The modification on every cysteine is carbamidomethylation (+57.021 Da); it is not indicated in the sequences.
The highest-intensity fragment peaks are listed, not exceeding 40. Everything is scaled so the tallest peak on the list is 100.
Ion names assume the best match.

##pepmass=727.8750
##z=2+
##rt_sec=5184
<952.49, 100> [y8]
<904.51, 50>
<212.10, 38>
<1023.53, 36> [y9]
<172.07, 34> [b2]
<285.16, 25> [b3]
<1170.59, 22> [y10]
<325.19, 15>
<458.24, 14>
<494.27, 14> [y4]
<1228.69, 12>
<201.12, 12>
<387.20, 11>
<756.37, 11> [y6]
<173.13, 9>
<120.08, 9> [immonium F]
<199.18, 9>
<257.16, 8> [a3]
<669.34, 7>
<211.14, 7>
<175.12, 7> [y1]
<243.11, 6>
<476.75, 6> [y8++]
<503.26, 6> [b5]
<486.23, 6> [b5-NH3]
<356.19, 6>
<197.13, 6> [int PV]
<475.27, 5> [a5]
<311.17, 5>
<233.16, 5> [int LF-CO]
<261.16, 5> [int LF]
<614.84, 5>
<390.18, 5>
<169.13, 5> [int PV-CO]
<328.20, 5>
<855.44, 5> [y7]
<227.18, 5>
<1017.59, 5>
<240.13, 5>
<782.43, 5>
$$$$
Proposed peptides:
* GNLFAPVFDAFTR - high, 99%
Mods: none
Molecular formula: C69H99N17O18
Matched intensity: 57%
Backbone bonds with an ion: 8 of 12
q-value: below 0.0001
Source protein: WH1 domain-containing protein (100116286, A0A7M7HCE1)
Taxon: Nasonia vitripennis
Measured neutral mass: 1453.735 Da
Order taken from the database: G1-N2, F8-D9, A10-T12

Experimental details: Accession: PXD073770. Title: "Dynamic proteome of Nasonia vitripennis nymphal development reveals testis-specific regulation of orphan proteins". Organism of origin: Nasonia vitripennis. Proteolysis: trypsin. Spectra were acquired on Q Exactive HF.